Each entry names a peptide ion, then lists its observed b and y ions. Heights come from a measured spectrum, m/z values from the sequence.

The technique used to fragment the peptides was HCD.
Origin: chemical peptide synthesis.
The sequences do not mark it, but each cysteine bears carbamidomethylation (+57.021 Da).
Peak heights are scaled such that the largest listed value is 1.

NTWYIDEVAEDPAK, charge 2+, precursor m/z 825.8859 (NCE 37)
```text
147.113 <0.18> = y1
216.098 <0.23> = b2
218.150 <0.12> = y2
315.203 <1.00> = y3
402.177 <0.22> = b3
430.230 <0.23> = y4
559.272 <0.12> = y5
565.241 <0.03> = b4
630.309 <0.21> = y6
729.378 <0.09> = y7
858.420 <0.09> = y8
973.447 <0.17> = y9
1086.531 <0.17> = y10
1249.595 <0.12> = y11
```

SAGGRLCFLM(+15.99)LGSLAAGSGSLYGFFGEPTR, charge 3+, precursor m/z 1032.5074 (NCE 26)
```text
175.119 <0.26> = y1
373.219 <0.70> = y3
502.262 <0.14> = y4
555.265 <0.21> = b10++
559.283 <0.42> = y5
640.318 <0.28> = b12++
683.834 <0.27> = b13++
702.335 <0.14> = b7
706.352 <0.37> = y6
737.852 <0.12> = y14++
740.376 <0.24> = b14++
773.370 <0.25> = y15++
775.895 <0.25> = b15++
811.413 <0.14> = b16++
849.404 <0.16> = b8
853.420 <0.25> = y7
883.440 <0.17> = b18++
910.442 <1.00> = y8
937.458 <0.16> = y19++
962.488 <0.40> = b9
1073.505 <0.85> = y9
1109.523 <0.26> = b10
1273.621 <0.23> = y11
1330.643 <0.47> = y12
1366.661 <0.20> = b13
1417.675 <0.38> = y13
1474.696 <0.52> = y14
1545.733 <0.30> = y15
```

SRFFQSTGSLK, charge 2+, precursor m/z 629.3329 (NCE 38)
```text
147.113 <1.00> = y1
244.140 <0.17> = b2
260.197 <0.31> = y2
333.672 <0.09> = b5++
347.229 <0.13> = y3
377.188 <0.03> = b6++
391.209 <0.10> = b3
404.250 <0.15> = y4
505.298 <0.09> = y5
538.277 <0.34> = b4
592.330 <0.15> = y6
666.336 <0.49> = b5
720.389 <0.05> = y7
753.368 <0.25> = b6
854.416 <0.12> = b7
911.437 <0.44> = b8
998.469 <0.76> = b9
1014.525 <0.06> = y9
1111.553 <0.10> = b10
```